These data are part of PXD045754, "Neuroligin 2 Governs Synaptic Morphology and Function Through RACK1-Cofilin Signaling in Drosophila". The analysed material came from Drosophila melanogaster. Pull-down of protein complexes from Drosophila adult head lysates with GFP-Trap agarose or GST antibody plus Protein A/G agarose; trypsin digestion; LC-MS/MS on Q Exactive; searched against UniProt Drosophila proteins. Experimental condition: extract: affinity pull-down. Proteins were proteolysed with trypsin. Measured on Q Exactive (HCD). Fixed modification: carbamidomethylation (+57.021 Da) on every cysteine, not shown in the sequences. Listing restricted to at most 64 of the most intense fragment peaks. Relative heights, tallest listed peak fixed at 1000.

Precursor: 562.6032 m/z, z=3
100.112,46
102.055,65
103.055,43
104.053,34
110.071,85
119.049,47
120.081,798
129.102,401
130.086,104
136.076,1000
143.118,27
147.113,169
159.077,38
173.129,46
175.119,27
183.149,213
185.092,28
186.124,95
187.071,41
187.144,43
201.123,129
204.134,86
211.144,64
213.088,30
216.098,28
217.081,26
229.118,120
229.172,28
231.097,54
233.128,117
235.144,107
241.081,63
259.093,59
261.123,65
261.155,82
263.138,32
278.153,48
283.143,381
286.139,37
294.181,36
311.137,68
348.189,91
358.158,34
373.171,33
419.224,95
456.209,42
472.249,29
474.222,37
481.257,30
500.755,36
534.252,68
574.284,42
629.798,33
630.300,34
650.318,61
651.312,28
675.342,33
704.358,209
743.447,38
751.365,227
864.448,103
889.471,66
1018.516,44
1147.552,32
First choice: FYVEEEGKGLDASGGK, confident
PTMs: none
Formula: C74H112N18O27
Theoretical neutral mass: 1684.7944 Da
Precursor error: -3.9 ppm
Share of listed intensity explained: 73%
Cleavages seen: 11 of 15
Protein: Phosphoglycerate kinase (Pgk, Q01604)
Protein's organism: Drosophila melanogaster
Residues whose order the peaks leave open: F1-Y2, V3-E4, G7-K8, G9-L10
What each peak is: 102.055: imm E; 120.081: imm F; 129.102: y1-H2O; 130.086: y1-NH3; 136.076: imm Y; 147.113: y1; 159.077: AS internal; 186.124: y2-H2O; 187.071: EG internal; 201.123: VE-CO internal; 204.134: y2; 216.098: ASG internal; 229.118: VE internal; 231.097: EE-CO internal; 235.144: YV-CO internal; 241.081: EE-H2O internal; 259.093: EE internal; 261.155: y3; 263.138: YV internal; 283.143: a2; 286.139: GLD internal; 311.137: b2; 348.189: y4; 358.158: VEE internal; 419.224: y5; 500.755: y11-H2O++; 534.252: y6; 574.284: y12++; 629.798: y13-H2O++; 630.300: y13-H2O++ M+1; 704.358: y8; 889.471: y10; 1018.516: y11; 1147.552: y12